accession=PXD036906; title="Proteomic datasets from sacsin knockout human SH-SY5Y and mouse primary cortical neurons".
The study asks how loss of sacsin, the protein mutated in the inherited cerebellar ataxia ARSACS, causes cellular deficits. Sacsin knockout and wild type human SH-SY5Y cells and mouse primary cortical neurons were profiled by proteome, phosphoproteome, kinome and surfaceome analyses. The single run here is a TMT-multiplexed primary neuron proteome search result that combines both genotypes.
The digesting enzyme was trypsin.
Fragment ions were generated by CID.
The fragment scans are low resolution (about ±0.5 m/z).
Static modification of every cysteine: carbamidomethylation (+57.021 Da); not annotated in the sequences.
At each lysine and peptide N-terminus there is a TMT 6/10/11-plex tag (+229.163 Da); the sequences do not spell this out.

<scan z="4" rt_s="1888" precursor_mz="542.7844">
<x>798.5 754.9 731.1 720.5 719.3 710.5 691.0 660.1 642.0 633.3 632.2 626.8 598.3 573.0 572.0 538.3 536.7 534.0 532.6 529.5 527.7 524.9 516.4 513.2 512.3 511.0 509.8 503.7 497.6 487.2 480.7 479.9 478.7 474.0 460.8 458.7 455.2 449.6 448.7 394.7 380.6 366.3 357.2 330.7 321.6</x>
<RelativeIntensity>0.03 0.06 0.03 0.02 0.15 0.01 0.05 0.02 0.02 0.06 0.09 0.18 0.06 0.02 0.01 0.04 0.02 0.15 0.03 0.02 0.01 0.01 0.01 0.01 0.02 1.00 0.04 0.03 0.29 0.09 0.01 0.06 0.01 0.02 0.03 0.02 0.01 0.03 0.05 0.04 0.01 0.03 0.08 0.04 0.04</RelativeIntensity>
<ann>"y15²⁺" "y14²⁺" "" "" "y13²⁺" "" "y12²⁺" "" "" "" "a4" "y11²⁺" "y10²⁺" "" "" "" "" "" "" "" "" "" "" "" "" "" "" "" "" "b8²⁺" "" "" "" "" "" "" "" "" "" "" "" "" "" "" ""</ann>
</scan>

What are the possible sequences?
1) SQQSAGQGLGEAPRPHYR, 99%